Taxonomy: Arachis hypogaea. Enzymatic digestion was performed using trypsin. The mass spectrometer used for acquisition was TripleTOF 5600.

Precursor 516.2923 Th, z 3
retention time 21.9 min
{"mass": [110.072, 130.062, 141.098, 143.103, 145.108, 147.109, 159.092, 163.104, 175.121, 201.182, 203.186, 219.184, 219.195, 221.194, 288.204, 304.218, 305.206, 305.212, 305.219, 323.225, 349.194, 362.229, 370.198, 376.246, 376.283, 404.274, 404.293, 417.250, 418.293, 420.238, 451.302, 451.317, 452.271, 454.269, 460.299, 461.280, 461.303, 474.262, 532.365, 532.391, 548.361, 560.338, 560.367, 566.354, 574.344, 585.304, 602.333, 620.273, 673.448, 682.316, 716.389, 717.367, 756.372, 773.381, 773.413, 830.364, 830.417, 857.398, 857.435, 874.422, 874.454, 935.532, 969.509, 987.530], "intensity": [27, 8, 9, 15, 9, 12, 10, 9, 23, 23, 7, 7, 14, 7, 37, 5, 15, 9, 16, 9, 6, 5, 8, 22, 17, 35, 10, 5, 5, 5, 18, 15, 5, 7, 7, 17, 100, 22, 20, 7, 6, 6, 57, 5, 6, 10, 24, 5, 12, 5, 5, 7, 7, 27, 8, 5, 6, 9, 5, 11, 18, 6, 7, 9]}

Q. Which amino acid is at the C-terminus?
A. It is arginine (R).

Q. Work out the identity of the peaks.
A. y1 at 175.121; y2 at 288.204; y3 at 417.250; y4 at 474.262; y5 at 602.333; y7 at 773.381; y8 at 874.422; y9 at 987.530; b1 at 404.274; b2 at 461.303; b3 at 560.367; b4 at 673.448; y5-NH3 at 585.304; y7-NH3 at 756.372; y8-NH3 at 857.398; y9-H2O at 969.509; a1 at 376.283; intact tag at 305.212

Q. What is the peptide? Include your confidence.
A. (itraq8)-VGVLTGNQGEIR
Confidence: 99%

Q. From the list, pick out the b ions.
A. b1, b2, b3 and b4.

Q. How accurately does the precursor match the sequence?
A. The error is -14.9 ppm relative to the theoretical m/z of 516.3000.

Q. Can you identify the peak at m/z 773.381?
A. Assignment for m/z 773.381: y7, i.e. the last 7 residues (GNQGEIR), charge 1+.

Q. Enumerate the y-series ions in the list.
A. y1, y2, y3, y4, y5, y7, y8 and y9.